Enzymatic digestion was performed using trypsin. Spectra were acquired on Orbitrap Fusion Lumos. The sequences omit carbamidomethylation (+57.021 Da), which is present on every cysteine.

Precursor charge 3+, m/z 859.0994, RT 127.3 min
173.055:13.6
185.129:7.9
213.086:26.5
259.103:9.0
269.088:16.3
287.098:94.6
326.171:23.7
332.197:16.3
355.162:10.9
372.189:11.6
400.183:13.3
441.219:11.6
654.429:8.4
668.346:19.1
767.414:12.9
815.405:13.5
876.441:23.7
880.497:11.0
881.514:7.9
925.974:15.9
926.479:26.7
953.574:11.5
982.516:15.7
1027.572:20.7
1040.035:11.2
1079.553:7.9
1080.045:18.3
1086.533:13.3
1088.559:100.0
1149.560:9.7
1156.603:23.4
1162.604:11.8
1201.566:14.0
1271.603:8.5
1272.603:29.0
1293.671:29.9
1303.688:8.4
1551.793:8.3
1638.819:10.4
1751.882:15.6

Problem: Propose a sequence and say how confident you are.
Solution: DGNLPDIVNSGSLHEFLVNLHER (secure, 99%)

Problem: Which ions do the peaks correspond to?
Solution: [(1088.56, "y19^2+"), (287.10, "b3"), (1293.67, "y10"), (926.48, "y16^2+ isotope"), (213.09, "int(PD)"), (876.44, "y15^2+"), (326.17, "int(LPD)"), (1156.60, "y9"), (1027.57, "y8"), (668.35, "y5"), (1080.05, "y19-17^2+"), (269.09, "b3-18"), (925.97, "y16^2+"), (982.52, "y17^2+"), (1751.88, "y15"), (173.06, "b2"), (400.18, "b4"), (767.41, "y6"), (441.22, "y3"), (372.19, "a4"), (1040.04, "y18^2+"), (880.50, "y7"), (259.10, "a3"), (1079.55, "y19-18^2+")]